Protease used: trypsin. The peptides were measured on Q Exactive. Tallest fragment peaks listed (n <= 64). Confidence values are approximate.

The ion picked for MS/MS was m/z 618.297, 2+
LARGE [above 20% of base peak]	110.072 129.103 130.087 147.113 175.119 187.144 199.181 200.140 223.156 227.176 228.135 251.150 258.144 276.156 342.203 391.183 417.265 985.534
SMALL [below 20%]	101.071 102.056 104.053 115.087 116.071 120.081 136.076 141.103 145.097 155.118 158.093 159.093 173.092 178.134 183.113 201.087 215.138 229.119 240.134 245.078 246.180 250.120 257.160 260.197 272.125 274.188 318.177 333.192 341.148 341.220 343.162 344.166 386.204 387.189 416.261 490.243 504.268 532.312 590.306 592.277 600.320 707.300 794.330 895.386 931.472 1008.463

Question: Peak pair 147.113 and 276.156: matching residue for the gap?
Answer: That is a gap of 129.043, so it matches glutamate (E) (residue mass 129.043).

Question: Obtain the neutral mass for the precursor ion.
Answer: Taking the proton mass 1.00728 off the m/z and then multiplying by 2 gives 1234.579 Da.

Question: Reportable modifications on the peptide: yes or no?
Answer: Yes, it is modified: deamidation on N6.

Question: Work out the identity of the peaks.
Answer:
147.113 → y1 +K
276.156 → y2 +E
592.277 → y5 +GMQ
707.300 → y6 +N(deam)
794.330 → y7 +S
895.386 → y8 +T
1008.463 → y9 +L
228.135 → b2 +NI
341.220 → b3 +L
129.103 → y1-H2O
130.087 → y1-NH3
258.144 → y2-H2O
386.204 → y3-H2O
387.189 → y3-NH3
200.140 → a2
101.071 → immonium Q
102.056 → immonium E
104.053 → immonium M

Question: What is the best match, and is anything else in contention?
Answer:
1) NILTSN(deam)GMQEK, very strong

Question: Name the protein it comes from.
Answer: NADH-ubiquinone oxidoreductase 40 kDa subunit, mitochondrial (nuo40, P25284), residues 219 to 229.

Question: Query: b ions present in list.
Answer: b2 and b3.

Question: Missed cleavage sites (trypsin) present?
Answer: No missed cleavages.

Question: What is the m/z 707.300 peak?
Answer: m/z 707.300 = y6; the last 6 residues (NGMQEK), charge 1+.